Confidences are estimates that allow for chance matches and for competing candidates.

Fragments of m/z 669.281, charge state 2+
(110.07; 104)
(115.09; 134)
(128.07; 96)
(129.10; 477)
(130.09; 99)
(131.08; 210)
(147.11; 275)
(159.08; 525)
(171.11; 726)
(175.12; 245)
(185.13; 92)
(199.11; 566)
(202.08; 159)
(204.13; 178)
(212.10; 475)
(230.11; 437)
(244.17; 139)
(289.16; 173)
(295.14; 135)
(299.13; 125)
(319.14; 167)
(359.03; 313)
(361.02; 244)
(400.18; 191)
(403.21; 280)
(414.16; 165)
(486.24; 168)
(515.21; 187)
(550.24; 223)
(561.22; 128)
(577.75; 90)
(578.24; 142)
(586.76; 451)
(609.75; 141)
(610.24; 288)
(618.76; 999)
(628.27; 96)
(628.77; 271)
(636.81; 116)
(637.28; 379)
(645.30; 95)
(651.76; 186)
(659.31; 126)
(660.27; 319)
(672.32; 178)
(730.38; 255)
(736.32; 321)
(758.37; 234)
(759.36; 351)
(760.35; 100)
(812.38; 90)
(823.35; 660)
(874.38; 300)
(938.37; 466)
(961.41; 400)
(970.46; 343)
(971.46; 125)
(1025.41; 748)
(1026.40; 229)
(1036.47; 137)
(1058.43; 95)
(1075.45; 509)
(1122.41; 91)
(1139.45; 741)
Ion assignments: 175.12 -> y1+ +R, 289.16 -> y2+ +N, 403.21 -> y3+ +N, 550.24 -> y4+ +M[Oxidation], 736.32 -> y5+ +W, 823.35 -> y6+ +S, 938.37 -> y7+ +D, 1025.41 -> y8+ +S, 1139.45 -> y9+ +N, 618.76 -> y10++ +P, 199.11 -> b2+ +TP, 400.18 -> b4+ +NS, 515.21 -> b5+ +D, 486.24 -> y4-CH4SO+, 672.32 -> y5-CH4SO+, 874.38 -> y7-CH4SO+, 961.41 -> y8-CH4SO+, 1075.45 -> y9-CH4SO+, 1122.41 -> y9-NH3+, 561.22 -> y9-H2O++, 586.76 -> y10-CH4SO++, 609.75 -> y10-H2O++, 610.24 -> y10-NH3++, 295.14 -> b3-H2O+, 171.11 -> a2+, 637.28 -> parent-CH4SO++, 660.27 -> parent-H2O++, 202.08 -> internal-NS, 212.10 -> internal-PN, 299.13 -> internal-PNS, 414.16 -> internal-PNSD
Sequence: TPNSDSWM[Oxidation]NNR
Match confidence: very strong
Modifications: oxidation on M8
Elemental formula: C53H80N18O21S
Cleavages seen: 10 of 10
Residues the ladder does not order: none

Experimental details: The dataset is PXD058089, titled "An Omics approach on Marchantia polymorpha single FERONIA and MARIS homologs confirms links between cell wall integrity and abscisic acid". Organism(s): Marchantia polymorpha. Enzymatic digestion was performed using trypsin. Mass spectrometer: Q Exactive Plus. Fragmentation method: HCD.